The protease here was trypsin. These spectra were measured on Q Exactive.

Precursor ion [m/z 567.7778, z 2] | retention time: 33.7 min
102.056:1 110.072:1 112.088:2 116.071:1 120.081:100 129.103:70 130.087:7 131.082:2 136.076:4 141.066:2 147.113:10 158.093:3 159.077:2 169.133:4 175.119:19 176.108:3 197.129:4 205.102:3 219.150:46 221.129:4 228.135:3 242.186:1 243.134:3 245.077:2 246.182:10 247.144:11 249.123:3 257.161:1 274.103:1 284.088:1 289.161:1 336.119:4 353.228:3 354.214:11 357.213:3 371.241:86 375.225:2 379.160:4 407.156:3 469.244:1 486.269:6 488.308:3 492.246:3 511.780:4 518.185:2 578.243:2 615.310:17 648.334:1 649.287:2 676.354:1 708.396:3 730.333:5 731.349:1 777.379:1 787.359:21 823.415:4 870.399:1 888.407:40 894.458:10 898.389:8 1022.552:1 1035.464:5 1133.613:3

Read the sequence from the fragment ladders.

For precursor m/z 567.7778 and charge 2+: neutral mass 1133.541 Da.

y series, C-terminal end first, starting from the mass of water plus a proton (19.018):
y1 175.119: +156.101 = R
y3 371.241: +196.122 = possibly P + V
y4 486.269: +115.028 = D
y5 615.310: +129.041 = E
y6 730.333: +115.023 = D
y7 787.359: +57.026 = G
y8 888.407: +101.048 = T
The last y ion falls 246.14 short of MH+, which corresponds to possibly F + V

Start at 1.007 (a proton) and follow the b series from the N-terminus:
b2 247.144: +246.137 = possibly F + V
b(n) 649.287: +402.143 = a stretch that the mass alone does not identify

From these steps alone: {246.137}TGDED{196.122}R.

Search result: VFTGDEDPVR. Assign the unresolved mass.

- VF: calculated 246.137, observed 246.137
- PV: calculated 196.121, observed 196.122
The peptide's calculated mass is 1133.535 Da.

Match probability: 0.99
Ions assigned: 102.056 -> immonium E; 112.088 -> immonium R-NH3; 120.081 -> immonium F; 131.082 -> int(TG-CO); 141.066 -> int(TG-H2O); 158.093 -> y1-NH3; 159.077 -> int(TG); 169.133 -> int(PV-CO); 175.119 -> y1; 197.129 -> int(PV); 219.150 -> a2; 221.129 -> int(FT-CO); 245.077 -> int(DE); 247.144 -> b2; 249.123 -> int(FT); 257.161 -> y2-NH3; 274.103 -> int(TGD); 353.228 -> y3-H2O; 354.214 -> y3-NH3; 371.241 -> y3; 469.244 -> y4-NH3; 486.269 -> y4; 615.310 -> y5; 649.287 -> b6; 730.333 -> y6; 787.359 -> y7; 870.399 -> y8-H2O; 888.407 -> y8